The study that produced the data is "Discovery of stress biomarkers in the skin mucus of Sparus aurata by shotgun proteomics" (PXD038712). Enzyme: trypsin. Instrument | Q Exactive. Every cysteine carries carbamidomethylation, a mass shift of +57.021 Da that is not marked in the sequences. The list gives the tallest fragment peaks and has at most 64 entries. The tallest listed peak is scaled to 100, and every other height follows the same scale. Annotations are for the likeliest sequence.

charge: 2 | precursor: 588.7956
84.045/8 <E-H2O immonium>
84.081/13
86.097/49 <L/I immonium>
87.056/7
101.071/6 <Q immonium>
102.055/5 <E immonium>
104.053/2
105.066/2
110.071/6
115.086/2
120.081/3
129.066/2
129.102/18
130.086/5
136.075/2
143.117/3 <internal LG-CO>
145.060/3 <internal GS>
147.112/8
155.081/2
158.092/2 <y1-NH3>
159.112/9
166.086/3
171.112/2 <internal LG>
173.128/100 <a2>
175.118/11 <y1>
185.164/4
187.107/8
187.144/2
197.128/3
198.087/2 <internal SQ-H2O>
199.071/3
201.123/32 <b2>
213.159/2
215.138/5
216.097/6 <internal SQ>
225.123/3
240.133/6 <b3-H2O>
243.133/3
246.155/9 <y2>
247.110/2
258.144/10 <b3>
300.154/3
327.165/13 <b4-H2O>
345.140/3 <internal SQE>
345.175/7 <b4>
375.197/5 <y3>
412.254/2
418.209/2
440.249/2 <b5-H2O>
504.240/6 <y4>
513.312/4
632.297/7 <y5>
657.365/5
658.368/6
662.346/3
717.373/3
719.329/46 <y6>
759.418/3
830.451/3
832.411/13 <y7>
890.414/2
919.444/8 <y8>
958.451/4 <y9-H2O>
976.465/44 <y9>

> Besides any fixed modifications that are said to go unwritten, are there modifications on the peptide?
Modifications to report: none.

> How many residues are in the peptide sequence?
It contains 11 residues.

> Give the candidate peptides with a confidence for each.
- SLGSISQEEAR (99%)

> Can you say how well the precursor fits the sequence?
Since the calculated m/z is 588.7964, the error works out to -1.3 ppm.

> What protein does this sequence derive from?
Enoyl-CoA delta isomerase 2 (ECI2, A0A671YF58), residues 101 to 111.